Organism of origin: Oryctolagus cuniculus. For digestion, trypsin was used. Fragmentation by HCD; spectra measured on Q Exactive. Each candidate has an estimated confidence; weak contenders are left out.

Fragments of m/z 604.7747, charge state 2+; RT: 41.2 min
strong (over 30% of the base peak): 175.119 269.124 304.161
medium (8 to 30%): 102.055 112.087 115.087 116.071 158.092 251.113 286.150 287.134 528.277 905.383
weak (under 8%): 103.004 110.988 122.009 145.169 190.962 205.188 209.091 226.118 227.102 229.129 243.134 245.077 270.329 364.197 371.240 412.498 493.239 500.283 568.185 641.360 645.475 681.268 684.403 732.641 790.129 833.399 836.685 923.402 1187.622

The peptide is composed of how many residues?
Peptide length = 9 residues.

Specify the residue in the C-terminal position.
Arginine (R)

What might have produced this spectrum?
  ERLELC[Methylthio]DER	very high

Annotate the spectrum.
175.119 y1, 304.161 y2, 568.185 y4, 681.268 y5, 923.402 y7, 286.150 b2, 528.277 b4, 641.360 b5, 905.383 b7, 158.092 y1-NH3, 287.134 y2-NH3, 269.124 b2-NH3, 102.055 a1, 371.240 a3, 500.283 a4, 243.134 int. LE, 245.077 int. DE, 112.087 immonium R-NH3

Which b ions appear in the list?
b2, b4, b5 and b7.

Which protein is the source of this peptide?
5-cytosine rRNA methyltransferase NSUN4 (NSUN4, A0A5F9DVR6), residues 48 to 56.